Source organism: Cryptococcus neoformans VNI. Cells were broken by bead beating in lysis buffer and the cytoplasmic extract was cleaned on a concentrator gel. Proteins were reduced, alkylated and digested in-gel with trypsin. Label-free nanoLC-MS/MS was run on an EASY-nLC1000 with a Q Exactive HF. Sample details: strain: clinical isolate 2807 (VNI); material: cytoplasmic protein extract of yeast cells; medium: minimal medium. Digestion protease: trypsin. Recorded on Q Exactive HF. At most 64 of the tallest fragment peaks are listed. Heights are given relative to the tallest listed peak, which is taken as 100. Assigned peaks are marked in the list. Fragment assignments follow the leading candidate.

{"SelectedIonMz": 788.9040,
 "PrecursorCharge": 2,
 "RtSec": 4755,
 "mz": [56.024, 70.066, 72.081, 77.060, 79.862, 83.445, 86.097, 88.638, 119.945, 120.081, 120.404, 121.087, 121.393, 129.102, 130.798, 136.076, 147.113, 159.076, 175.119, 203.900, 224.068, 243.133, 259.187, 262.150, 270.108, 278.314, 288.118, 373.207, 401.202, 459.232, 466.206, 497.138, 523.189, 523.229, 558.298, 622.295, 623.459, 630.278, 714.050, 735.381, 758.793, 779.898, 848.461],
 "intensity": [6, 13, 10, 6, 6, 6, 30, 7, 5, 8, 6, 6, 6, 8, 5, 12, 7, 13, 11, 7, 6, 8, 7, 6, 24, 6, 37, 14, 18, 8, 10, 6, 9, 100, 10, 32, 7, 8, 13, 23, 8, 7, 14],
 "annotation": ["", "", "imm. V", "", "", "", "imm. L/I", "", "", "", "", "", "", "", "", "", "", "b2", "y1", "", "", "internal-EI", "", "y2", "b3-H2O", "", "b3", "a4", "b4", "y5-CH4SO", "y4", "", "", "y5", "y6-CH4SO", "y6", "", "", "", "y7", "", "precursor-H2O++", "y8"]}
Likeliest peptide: ASEINDVILVGGM[+15.9949]SR, probability 99%
Modified residues: oxidation on M13
Mass error: +0.5 ppm
Backbone bonds with an ion: 10 of 14
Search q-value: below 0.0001
Source protein: Iron-sulfur cluster biogenesis chaperone, mitochondrial (CNAG_05199, J9VPF5)
Protein positions: 364-378
Species: Cryptococcus neoformans
Neutral mass: 1575.793 Da
Stretches of unproven order: A1-S2, N5-V7, G12-M13